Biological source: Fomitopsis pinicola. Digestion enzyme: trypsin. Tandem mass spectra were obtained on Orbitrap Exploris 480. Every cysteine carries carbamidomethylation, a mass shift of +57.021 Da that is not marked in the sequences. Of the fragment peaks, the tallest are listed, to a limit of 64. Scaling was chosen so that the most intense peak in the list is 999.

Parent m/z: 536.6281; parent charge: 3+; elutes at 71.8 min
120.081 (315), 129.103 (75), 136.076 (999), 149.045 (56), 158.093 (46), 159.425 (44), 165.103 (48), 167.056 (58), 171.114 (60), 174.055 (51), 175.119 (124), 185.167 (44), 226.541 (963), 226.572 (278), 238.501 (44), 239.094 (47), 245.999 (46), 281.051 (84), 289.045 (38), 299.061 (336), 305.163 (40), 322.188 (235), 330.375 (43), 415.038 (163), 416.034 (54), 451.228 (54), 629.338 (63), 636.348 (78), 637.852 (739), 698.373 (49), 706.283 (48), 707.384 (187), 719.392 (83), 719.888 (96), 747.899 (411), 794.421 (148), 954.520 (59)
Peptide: LGYPNRLPFVEFR
Confidence in the match: 99%
Runners-up: n/a
Molecular formula: C77H114N20O18; Theoretical neutral mass: 1606.8620 Da; Explained intensity: 54%; Backbone bonds with an ion: 7 of 12; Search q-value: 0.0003; Precursor neutral mass: 1606.862 Da; Residues the ladder does not order: P4-L7, P8-V10
Peak labels:
120.081 315 immonium F
129.103 75 ?
136.076 999 immonium Y
149.045 56 ?
158.093 46 y1-NH3
159.425 44 ?
165.103 48 ?
167.056 58 ?
171.114 60 b2
174.055 51 ?
175.119 124 y1
185.167 44 ?
226.541 963 ?
226.572 278 ?
238.501 44 ?
239.094 47 ?
245.999 46 ?
281.051 84 ?
289.045 38 ?
299.061 336 ?
305.163 40 y2-NH3
322.188 235 y2
330.375 43 ?
415.038 163 ?
416.034 54 ?
451.228 54 y3
629.338 63 y10-NH3++
636.348 78 ?
637.852 739 y10++
698.373 49 ?
706.283 48 ?
707.384 187 ?
719.392 83 y11++
719.888 96 y11++ isotope
747.899 411 y12++
794.421 148 y6
954.520 59 ?